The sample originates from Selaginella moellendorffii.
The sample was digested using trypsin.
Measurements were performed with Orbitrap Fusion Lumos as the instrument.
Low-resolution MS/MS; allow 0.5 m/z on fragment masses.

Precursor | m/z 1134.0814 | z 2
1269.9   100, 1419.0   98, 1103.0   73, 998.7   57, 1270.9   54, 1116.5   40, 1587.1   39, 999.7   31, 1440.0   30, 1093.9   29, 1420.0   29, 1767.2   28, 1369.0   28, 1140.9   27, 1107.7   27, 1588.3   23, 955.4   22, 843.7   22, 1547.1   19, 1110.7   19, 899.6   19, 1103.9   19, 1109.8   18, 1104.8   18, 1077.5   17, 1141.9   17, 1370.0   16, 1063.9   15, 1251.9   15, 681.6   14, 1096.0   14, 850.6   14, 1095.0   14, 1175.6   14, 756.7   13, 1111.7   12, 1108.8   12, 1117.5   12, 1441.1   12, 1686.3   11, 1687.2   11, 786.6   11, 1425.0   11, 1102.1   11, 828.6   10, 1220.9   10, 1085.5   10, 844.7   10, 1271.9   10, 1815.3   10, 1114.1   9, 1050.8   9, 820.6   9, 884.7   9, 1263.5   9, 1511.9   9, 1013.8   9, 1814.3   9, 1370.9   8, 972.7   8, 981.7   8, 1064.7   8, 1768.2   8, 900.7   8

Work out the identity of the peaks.
681.6 = b6+; 756.7 = y8+; 828.6 = b7+; 843.7 = y9+; 844.7 = y9+ 13C; 899.6 = b8+; 900.7 = b8+ 13C; 972.7 = y10+; 981.7 = b9-NH3+; 998.7 = b9+; 999.7 = b9+ 13C; 1077.5 = y21++; 1109.8 = b10-H2O+; 1110.7 = b10-NH3+; 1111.7 = b10-NH3+ 13C; 1140.9 = y12+; 1141.9 = y12+ 13C; 1269.9 = y13+; 1270.9 = y13+ 13C; 1369.0 = y14+; 1370.0 = y14+ 13C; 1425.0 = b13+; 1440.0 = y15+; 1441.1 = y15+ 13C; 1511.9 = b14+; 1587.1 = y16+; 1588.3 = y16+ 13C; 1814.3 = y18+; 1815.3 = y18+ 13C

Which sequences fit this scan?
NPEIQVM(+15.99)AVEPAESPVLSGGVK, probability 0.99

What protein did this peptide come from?
Cysteine synthase (SELMODRAFT_186442, D8T8M1), residues 229 to 250; number of other genes with the same peptide: 1.

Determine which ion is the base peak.
You are looking at y13+ at m/z 1269.9, which corresponds to the last 13 residues (EPAESPVLSGGVK), charge 1+.